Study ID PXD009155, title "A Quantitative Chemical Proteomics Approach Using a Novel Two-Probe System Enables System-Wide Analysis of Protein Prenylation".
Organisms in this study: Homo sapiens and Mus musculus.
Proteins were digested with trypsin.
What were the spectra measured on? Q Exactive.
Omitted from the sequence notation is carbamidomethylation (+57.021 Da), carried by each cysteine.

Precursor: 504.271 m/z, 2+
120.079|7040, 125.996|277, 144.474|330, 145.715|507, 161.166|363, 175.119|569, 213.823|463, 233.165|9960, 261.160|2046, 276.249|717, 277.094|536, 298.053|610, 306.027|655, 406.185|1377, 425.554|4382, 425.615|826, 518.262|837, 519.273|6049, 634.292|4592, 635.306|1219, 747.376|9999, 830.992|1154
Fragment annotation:
| m/z | ion |
|---|---|
| 175.12 | y1+ +R |
| 406.19 | y3+ +AC |
| 519.27 | y4+ +L |
| 634.29 | y5+ +D |
| 747.38 | y6+ +L |
| 261.16 | b2+ +LF |
| 233.17 | a2+ |
| 120.08 | imm. F |
Call: LFLDLACR, 99%
Modified residues: only the fixed ones; Matched intensity: 76%; Backbone bonds with an ion: 5 of 7; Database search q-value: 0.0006; Precursor neutral mass: 1006.527 Da